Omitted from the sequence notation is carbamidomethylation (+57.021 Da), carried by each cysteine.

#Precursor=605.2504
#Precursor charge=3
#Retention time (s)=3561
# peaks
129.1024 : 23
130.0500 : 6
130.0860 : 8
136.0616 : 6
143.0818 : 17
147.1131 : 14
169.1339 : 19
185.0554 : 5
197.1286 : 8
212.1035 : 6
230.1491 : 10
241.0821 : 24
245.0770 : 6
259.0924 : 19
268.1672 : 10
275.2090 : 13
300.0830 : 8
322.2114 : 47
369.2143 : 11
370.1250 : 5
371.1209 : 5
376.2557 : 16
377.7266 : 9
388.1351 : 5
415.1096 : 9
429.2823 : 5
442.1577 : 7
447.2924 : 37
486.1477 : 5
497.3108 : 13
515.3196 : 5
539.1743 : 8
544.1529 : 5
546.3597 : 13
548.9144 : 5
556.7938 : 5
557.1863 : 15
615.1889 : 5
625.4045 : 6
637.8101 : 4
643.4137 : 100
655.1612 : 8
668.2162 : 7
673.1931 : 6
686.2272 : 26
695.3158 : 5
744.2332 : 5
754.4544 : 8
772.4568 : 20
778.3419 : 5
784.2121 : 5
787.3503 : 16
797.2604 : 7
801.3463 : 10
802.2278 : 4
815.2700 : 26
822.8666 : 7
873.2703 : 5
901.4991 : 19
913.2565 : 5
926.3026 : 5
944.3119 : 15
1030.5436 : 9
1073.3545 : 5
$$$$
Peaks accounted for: 147.1131 [y1 +K], 275.2090 [y2 +K], 376.2557 [y3 +T], 447.2924 [y4 +A], 546.3597 [y5 +V], 643.4137 [y6 +P], 322.2114 [y6²⁺], 772.4568 [y7 +E], 901.4991 [y8 +E], 1030.5436 [y9 +E], 637.8101 [y11²⁺ +DE], 143.0818 [b2 +AA], 655.1612 [b6], 129.1024 [y1-H2O], 130.0860 [y1-NH3], 429.2823 [y4-H2O], 625.4045 [y6-H2O], 377.7266 [y7-H2O²⁺], 787.3503 [y14-H3PO4²⁺], 822.8666 [y15-H3PO4²⁺], 212.1035 [b3-H3PO4], 442.1577 [b5-H3PO4], 557.1863 [b6-H3PO4], 686.2272 [b7-H3PO4], 815.2700 [b8-H3PO4], 944.3119 [b9-H3PO4], 1073.3545 [b10-H3PO4], 169.1339 [internal-PV-CO], 197.1286 [internal-PV], 230.1491 [internal-TK], 241.0821 [internal-EE-H2O], 245.0770 [internal-DE], 259.0924 [internal-EE], 268.1672 [internal-PVA], 369.2143 [internal-PVAT], 370.1250 [internal-EEE-H2O], 388.1351 [internal-EEE], 497.3108 [internal-PVATK]
Call: AAS(+79.97)DDDEEEEPVATKK
Estimated confidence: 99%
Share of listed intensity explained: 80%
Cleavages seen: 12 of 15
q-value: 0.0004
Protein match: Chromo domain-containing protein (cec-5, Q19973)
Location: 224-239
Species: Caenorhabditis elegans
Observed mass: 1812.729 Da
Order taken from the database: S3-D5

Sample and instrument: Derived from Caenorhabditis elegans. Sample details: material: whole animals, neuronal proteins labelled by TurboID; genotype: pkc-1(nj3) loss of function; pan-neuronal TurboID; time: young adult; extract: streptavidin-enriched proteins, phosphopeptides. The sample was digested using trypsin. Setup: Q Exactive HF, HCD.